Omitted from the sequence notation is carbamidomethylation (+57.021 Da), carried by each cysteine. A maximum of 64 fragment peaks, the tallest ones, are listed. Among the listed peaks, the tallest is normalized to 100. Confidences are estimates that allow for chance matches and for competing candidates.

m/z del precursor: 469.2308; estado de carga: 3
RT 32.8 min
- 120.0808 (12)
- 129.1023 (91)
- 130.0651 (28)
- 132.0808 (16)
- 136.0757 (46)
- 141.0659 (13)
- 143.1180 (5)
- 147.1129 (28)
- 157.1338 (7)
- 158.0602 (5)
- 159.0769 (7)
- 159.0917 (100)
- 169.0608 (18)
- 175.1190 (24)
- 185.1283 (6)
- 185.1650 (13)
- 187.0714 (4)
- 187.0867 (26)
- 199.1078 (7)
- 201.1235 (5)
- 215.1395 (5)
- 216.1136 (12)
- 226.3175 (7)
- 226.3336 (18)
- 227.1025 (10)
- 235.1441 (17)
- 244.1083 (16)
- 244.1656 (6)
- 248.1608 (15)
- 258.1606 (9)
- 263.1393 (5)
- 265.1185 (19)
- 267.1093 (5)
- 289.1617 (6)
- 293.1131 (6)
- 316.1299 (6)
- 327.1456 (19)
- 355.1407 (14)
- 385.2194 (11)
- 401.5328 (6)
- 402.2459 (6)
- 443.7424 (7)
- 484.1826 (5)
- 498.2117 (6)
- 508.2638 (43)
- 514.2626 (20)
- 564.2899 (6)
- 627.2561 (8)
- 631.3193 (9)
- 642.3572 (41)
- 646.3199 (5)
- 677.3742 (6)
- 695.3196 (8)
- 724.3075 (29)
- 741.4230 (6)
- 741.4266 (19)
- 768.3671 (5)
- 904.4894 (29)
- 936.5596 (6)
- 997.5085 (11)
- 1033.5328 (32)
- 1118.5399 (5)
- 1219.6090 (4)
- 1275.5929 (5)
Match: EGWEYVKEHTK
Conf.: firm, 99%
Modifications: none
Error: +2.3 ppm
Share of listed intensity explained: 62%
Backbone bonds with an ion: 9 of 10
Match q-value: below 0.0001
From protein: MICOS complex subunit MIC13 (Micos13, M0R719)
Protein positions: 109-119
Precursor neutral mass: 1404.671 Da
Annotation:
y1-H2O	129.1023
Y immonium	136.0757
y1	147.1129
a2	159.0769
W immonium	159.0917
b2-H2O	169.0608
b2	187.0714
GW-CO internal	216.1136
YV-CO internal	235.1441
GW internal	244.1083
y2	248.1608
YV internal	263.1393
EY-CO internal	265.1185
EH internal	267.1093
EY internal	293.1131
WE internal	316.1299
b3-H2O	355.1407
y3	385.2194
y7-H2O^2	443.7424
b4-H2O	484.1826
y8-H2O^2	508.2638
y4	514.2626
y5	642.3572
y6	741.4266
y7	904.4894
y8	1033.5328
y9	1219.6090

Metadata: Sample organism: Rattus norvegicus. Sample conditions: strain: Brown Norway; material: visual cortex. The protease used was trypsin. Instrument = Orbitrap Exploris 480.